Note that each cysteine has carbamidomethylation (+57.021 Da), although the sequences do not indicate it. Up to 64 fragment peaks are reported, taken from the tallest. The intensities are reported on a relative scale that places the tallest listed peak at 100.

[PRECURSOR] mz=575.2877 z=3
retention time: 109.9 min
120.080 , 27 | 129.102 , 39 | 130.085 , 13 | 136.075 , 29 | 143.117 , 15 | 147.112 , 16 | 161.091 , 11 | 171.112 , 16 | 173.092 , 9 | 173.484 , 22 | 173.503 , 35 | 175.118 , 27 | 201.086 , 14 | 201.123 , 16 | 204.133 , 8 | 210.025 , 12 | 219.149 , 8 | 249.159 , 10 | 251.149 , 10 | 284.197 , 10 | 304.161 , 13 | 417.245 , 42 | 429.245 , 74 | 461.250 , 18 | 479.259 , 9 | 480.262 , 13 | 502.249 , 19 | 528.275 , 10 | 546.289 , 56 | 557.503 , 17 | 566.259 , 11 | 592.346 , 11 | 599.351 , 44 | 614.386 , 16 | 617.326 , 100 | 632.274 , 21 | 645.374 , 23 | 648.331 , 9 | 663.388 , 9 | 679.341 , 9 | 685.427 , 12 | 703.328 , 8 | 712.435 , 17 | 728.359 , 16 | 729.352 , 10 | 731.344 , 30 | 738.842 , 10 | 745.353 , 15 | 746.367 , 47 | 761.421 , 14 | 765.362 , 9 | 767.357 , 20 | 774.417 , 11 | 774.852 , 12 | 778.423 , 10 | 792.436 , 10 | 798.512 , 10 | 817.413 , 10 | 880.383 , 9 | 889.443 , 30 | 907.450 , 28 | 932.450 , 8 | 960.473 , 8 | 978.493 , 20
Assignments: y1+ (175.12), y2+ (304.16), y3+ (417.25), y4+ (546.29), y5+ (617.33), y6+ (746.37), y7+ (817.41), b4+ (479.26), b5+ (592.35), b6+ (663.39), b7+ (792.44), b8+ (907.45), b9+ (978.49), y4-H2O+ (528.28), y6-H2O+ (728.36), y6-NH3+ (729.35), b4-H2O+ (461.25), b6-H2O+ (645.37), b7-H2O+ (774.42), b8-H2O+ (889.44), b9-H2O+ (960.47), a2+ (201.12), AE-CO internal (173.09), AE internal (201.09), IH internal (251.15)
Matches:
* EVIHLAEDAEAELER (prob. 99%)
Theoretical neutral mass: 1722.8424 Da; Matched intensity: 45%; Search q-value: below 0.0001; Taxon: Mus musculus; Order taken from the database: E1-H4

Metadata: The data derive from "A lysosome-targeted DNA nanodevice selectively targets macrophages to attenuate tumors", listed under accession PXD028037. The sample material stems from Mus musculus. Proteolysis was carried out with trypsin. Run on Orbitrap Fusion Lumos, fragmented with HCD.